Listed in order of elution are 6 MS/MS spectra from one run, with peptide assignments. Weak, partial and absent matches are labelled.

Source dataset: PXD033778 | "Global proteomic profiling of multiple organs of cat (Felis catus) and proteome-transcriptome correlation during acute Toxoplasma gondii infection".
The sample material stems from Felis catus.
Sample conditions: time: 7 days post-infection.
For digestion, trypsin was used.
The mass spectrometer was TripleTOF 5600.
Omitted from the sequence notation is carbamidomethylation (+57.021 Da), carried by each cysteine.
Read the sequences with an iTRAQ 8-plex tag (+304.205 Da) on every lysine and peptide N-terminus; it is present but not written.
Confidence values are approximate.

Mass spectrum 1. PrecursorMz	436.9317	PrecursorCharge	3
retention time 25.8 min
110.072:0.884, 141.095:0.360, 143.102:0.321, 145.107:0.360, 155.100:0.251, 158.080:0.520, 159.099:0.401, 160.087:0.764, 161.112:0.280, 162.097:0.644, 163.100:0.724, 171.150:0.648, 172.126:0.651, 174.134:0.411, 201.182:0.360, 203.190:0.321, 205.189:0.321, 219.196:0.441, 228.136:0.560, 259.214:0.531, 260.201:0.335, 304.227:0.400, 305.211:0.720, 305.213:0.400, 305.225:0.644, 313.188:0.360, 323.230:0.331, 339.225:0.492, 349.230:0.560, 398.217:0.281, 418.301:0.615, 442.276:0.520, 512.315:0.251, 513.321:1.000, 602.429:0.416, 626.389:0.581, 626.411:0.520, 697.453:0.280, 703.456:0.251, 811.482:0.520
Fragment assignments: none
Assignment: unknown

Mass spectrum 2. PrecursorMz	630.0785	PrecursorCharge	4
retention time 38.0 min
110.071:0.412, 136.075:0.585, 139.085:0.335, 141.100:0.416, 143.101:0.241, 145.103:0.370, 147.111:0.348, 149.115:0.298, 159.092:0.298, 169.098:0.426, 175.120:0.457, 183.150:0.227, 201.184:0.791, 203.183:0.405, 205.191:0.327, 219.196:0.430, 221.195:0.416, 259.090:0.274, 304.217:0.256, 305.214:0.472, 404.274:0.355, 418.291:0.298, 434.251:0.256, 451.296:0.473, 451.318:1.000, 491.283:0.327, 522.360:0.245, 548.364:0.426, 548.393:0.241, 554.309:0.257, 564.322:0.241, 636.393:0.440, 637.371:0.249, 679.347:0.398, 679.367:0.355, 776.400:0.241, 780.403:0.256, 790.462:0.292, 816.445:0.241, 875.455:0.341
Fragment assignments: none
Assignment: unassigned

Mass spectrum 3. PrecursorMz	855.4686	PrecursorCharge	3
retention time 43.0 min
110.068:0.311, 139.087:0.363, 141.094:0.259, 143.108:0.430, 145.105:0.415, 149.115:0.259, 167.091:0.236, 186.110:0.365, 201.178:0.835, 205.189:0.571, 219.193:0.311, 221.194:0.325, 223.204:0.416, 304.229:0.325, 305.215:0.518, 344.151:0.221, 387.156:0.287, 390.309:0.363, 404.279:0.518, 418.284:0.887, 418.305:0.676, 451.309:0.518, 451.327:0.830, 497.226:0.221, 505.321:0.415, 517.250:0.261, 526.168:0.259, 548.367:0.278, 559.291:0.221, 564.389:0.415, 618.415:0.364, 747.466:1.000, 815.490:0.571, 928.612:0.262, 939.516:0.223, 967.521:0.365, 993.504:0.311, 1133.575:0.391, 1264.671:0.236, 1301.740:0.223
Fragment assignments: none
Assignment: no peptide assigned

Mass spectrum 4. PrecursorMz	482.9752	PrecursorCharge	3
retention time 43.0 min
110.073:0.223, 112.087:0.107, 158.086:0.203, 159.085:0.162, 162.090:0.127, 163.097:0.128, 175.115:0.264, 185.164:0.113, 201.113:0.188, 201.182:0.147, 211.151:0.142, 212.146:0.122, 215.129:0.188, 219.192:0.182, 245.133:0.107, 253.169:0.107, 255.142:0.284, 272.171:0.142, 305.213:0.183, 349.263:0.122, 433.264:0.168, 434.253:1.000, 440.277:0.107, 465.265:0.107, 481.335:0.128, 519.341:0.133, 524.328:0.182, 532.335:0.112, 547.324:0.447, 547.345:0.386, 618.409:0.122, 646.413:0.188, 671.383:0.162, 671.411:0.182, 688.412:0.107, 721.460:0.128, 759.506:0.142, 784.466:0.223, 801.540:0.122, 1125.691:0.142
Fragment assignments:
112.087 → R-NH3 immonium
255.142 → y2-NH3
272.171 → y2
305.213 → tag ion
434.253 → b1
519.341 → a2
524.328 → y4-NH3
547.345 → b2
618.409 → a3
646.413 → b3
671.411 → y5-NH3
688.412 → y5
759.506 → b4
Assignment: ELVLFLRPR
Estimated confidence: 65%

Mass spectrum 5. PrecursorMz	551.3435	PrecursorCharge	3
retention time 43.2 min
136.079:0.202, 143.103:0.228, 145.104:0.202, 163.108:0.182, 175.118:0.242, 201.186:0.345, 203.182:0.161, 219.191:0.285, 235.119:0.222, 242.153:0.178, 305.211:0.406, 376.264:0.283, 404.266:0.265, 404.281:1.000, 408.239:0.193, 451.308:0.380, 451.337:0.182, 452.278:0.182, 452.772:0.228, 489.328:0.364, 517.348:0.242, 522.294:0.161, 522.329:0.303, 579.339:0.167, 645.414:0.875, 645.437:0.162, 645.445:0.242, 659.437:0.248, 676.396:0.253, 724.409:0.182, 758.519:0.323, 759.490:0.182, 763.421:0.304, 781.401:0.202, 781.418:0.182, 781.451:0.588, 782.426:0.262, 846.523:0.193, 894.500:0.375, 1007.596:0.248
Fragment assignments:
175.118 → y1
305.211 → tag ion
404.281 → b1
408.239 → y3-NH3
645.414 → b3
724.409 → y6
758.519 → b4
763.421 → y7-H2O
781.418 → y7
894.500 → y8
1007.596 → y9
Assignment: VIQLLGTTPHLR
Estimated confidence: 80%

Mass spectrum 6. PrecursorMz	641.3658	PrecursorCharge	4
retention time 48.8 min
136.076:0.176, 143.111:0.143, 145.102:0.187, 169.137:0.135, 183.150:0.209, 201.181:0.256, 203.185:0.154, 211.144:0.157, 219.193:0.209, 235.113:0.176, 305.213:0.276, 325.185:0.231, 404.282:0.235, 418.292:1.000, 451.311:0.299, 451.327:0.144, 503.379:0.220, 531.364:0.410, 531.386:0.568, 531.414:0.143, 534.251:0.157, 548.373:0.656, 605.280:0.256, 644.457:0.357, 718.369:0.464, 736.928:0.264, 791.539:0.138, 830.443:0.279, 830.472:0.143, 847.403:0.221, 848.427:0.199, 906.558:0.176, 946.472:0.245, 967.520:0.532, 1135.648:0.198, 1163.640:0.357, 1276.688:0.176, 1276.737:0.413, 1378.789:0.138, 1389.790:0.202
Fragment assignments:
136.076 → Y immonium
305.213 → tag ion
418.292 → b1
503.379 → a2
531.386 → b2
534.251 → y4
605.280 → y5
644.457 → b3
718.369 → y6
791.539 → b4
847.403 → y7
906.558 → b5
946.472 → y8
1378.789 → y9
Assignment: LLLFDYDKVELANMNR
Estimated confidence: 90%
Share of listed intensity explained: 40%
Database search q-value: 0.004